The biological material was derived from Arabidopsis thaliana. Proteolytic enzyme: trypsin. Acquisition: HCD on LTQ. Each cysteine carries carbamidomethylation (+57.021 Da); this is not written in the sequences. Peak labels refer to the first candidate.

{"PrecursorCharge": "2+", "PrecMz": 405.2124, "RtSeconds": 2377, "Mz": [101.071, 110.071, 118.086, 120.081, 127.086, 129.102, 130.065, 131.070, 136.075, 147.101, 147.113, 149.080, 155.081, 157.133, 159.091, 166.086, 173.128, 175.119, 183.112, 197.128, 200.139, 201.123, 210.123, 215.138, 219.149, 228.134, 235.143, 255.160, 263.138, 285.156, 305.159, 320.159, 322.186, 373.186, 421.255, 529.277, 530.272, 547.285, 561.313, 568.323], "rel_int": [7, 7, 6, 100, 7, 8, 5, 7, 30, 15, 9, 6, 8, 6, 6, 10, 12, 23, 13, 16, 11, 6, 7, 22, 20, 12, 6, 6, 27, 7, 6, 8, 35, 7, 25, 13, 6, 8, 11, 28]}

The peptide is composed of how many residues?
Its length is 7 residues.

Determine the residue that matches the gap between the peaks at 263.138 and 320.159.
For a gap of 57.021, the match is glycine (G), with residue mass 57.021.

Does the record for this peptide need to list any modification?
No modification to report.

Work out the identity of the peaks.
y(1) +F (166.09); y(2) +P (263.14); y(3) +G (320.16); b(2) +QV (228.13); b(5) +YVG (547.29); b(2)-H2O (210.12); b(3)-H2O (373.19); b(5)-H2O (529.28); a(1) (101.07); a(2) (200.14); GP-CO internal (127.09); GP internal (155.08); immonium F (120.08); immonium Y (136.08)

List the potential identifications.
1) QVYVGPF [95%]

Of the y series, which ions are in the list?
y1, y2 and y3.

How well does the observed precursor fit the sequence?
Calc. m/z 405.2132, error -2.1 ppm.

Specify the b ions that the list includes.
b2 and b5.